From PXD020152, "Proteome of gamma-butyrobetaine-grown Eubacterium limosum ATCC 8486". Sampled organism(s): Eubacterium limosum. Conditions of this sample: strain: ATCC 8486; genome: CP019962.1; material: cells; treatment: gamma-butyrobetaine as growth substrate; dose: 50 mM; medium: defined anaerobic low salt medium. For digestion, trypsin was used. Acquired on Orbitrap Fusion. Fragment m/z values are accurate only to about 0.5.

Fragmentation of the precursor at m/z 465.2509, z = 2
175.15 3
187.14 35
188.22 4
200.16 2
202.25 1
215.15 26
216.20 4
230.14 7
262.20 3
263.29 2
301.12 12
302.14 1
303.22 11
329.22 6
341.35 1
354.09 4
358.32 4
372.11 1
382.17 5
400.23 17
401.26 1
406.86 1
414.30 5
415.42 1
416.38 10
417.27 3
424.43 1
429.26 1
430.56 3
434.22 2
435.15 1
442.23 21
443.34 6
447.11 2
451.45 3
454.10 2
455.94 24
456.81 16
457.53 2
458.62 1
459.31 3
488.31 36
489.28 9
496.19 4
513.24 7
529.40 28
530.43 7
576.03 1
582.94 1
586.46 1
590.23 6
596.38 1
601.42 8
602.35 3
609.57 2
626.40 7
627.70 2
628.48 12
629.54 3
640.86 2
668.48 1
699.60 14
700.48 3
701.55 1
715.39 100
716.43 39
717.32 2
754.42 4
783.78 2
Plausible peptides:
1) TLNIPEDK, probability 99%
Formula: C40H68N10O15 | Calculated mass: 928.4866 Da | Bonds covered: 4 of 7 | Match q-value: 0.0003 | Protein: Acetyl-CoA acetyltransferase (B2M23_01195, A0AAC9QRC8) | Location: 330-337 | Taxon: Eubacterium limosum | Observed mass: 928.487 Da | Order taken from the database: T1-L2, P5-E6, D7-K8
Labelled peaks:
y2 262.20
y4 488.31
y5 601.42
y6 715.39
y6(2+) 358.32
b2 215.15
b3 329.22
b4 442.23
a2 187.14
a4 414.30
y5(2+) or a3 301.12
b4 13C 443.34
y4 13C 489.28
y5 13C 602.35
y6 13C 716.43